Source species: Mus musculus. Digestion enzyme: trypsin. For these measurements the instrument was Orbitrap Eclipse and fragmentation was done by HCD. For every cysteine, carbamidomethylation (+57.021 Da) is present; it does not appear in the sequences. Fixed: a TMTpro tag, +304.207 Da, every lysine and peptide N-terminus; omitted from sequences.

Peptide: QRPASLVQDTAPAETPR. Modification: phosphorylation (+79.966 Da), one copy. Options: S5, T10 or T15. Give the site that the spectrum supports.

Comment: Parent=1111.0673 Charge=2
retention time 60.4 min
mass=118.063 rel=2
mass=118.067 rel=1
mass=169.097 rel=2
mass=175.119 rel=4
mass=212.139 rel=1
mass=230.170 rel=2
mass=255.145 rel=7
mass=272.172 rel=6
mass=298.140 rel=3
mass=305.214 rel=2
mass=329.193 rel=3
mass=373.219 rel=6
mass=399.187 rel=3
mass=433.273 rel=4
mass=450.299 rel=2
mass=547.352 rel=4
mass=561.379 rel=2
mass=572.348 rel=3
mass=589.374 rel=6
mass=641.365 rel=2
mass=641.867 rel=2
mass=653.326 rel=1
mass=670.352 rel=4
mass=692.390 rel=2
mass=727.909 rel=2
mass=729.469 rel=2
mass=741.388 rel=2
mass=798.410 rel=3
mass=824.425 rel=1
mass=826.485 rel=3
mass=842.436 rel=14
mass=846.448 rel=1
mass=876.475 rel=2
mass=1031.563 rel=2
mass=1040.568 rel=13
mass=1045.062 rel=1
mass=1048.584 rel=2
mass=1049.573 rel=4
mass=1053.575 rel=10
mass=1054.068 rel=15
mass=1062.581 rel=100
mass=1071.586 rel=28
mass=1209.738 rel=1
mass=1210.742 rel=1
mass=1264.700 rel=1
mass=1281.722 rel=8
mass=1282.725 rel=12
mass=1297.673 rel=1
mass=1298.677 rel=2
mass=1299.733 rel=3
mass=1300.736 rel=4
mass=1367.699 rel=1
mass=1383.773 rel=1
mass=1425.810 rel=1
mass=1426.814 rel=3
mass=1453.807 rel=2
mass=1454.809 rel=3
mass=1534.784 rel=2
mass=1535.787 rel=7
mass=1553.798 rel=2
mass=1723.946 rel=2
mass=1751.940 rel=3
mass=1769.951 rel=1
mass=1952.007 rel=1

QRPAS[Phospho]LVQDTAPAETPR, with S5 as the site. What is seen for y8 at 842.436 and y12 at 1297.673 fits S5 and does not fit T10. y3 at 373.219, y6 at 670.352 and y8 at 842.436 can be matched with the modification on S5, but not with it on T15.

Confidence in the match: 99%
Ion assignments: 175.119 = y1; 255.145 = y2-NH3; 272.172 = y2; 298.140 = int PAE; 305.214 = cleaved tag; 373.219 = y3; 399.187 = int PAET; 433.273 = b1; 561.379 = a2; 572.348 = b2-NH3; 589.374 = b2; 641.365 = b9-H3PO4++; 641.867 = b9-H3PO4++ 13C; 653.326 = y6-NH3; 670.352 = y6; 741.388 = y7; 824.425 = y8-H2O; 826.485 = b5-H3PO4; 842.436 = y8; 1281.722 = b9-H3PO4; 1282.725 = b9-H3PO4 13C; 1297.673 = y12; 1453.807 = b11-H3PO4